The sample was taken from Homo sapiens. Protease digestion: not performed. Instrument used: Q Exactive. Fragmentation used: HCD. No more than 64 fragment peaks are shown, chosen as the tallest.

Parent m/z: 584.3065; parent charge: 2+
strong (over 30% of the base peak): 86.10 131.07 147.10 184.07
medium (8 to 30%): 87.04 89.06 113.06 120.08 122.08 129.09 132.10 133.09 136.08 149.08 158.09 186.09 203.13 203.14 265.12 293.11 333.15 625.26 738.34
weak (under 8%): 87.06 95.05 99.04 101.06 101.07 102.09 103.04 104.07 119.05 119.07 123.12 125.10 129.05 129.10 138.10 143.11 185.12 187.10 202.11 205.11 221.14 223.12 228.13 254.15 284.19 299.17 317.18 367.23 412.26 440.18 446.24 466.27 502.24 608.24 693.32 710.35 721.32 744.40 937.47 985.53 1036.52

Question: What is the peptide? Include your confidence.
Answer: YEFGQIINAL
P(correct): 0.99

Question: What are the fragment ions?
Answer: {"86.10": "imm L/I", "87.06": "imm N", "101.07": "imm Q", "120.08": "imm F", "132.10": "y(1)", "136.08": "imm Y", "203.14": "y(2)", "265.12": "a(2)", "293.11": "b(2)", "299.17": "y(3)-H2O", "317.18": "y(3)", "333.15": "int. FGQ", "440.18": "b(3)", "446.24": "int. FGQI", "625.26": "b(5)", "710.35": "a(6)", "721.32": "b(6)-NH3", "738.34": "b(6)"}

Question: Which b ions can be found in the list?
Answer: b2, b3, b5 and b6.